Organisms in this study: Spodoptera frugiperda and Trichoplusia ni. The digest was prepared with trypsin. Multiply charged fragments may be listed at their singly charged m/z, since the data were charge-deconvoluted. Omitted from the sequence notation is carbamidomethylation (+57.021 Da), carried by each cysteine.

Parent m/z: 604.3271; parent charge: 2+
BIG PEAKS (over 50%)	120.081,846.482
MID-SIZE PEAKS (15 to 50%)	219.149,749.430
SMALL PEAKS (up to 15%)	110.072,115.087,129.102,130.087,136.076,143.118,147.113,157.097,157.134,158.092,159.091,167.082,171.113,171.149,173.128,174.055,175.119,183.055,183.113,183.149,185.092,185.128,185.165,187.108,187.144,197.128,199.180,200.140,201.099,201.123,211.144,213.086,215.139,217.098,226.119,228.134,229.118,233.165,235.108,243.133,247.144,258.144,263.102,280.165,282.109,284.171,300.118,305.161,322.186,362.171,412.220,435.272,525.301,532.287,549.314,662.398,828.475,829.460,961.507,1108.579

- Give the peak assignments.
  175.119  y1+ +R
322.186  y2+ +F
435.272  y3+ +L
549.314  y4+ +N
662.398  y5+ +L
749.430  y6+ +S
846.482  y7+ +P
961.507  y8+ +D
1108.579  y9+ +F
247.144  b2+ +VF
362.171  b3+ +D
158.092  y1-NH3+
305.161  y2-NH3+
532.287  y4-NH3+
828.475  y7-H2O+
829.460  y7-NH3+
219.149  a2+
157.097  internal PS-CO
167.082  internal PS-H2O
173.128  internal SL-CO
183.113  internal SL-H2O
185.092  internal PS
200.140  internal LN-CO
201.123  internal SL
213.086  internal DP
228.134  internal LN
235.108  internal FD-CO
263.102  internal FD
282.109  internal DPS-H2O
300.118  internal DPS
412.220  internal PSLN
525.301  internal PSLNL
120.081  immonium F

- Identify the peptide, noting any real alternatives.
  VFDPSLNLFR (confidence 0.99)

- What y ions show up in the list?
  y1, y2, y3, y4, y5, y6, y7, y8 and y9.

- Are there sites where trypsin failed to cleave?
  It has none.